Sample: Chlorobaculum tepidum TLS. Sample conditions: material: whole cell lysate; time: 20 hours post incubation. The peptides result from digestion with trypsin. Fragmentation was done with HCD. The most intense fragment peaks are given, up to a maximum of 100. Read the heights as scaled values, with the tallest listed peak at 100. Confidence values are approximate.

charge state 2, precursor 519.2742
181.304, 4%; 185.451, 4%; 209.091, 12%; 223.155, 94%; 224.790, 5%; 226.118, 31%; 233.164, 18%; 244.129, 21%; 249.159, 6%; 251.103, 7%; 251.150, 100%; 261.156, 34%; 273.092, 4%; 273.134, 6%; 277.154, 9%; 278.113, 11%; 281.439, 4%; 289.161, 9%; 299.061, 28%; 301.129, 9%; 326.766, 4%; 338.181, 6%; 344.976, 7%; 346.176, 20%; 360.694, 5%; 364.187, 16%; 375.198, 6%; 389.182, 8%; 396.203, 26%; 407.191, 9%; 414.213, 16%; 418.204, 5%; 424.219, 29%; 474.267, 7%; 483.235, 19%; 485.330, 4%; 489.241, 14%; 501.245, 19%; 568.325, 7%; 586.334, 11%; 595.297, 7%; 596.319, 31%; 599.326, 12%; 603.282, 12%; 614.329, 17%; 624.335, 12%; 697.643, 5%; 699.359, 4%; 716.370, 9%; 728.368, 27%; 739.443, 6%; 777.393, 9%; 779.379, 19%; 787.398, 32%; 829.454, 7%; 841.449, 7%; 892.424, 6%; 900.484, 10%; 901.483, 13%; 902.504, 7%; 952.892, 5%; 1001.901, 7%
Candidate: HLYSIYNK, high
Intensity explained: 61%; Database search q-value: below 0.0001; From protein: GTP pyrophosphokinase (relA, Q8KC80); Neutral mass: 1036.534 Da; Order not shown by the fragments: N7-K8
Ions assigned: 251.15: b2; 223.16: a2; 261.16: y2; 787.40: y6; 596.32: b5-H2O; 424.22: y3; 396.20: b3-H2O; 244.13: y2-NH3; 346.18: LYS-H2O internal; 501.25: b4; 483.24: b4-H2O; 614.33: b5; 414.21: b3; 364.19: LYS internal; 624.34: y5; 278.11: YN internal; 586.33: a5; 900.48: y7; 277.15: LY internal; 407.19: y3-NH3; 777.39: b6; 251.10: YS internal; 249.16: LY-CO internal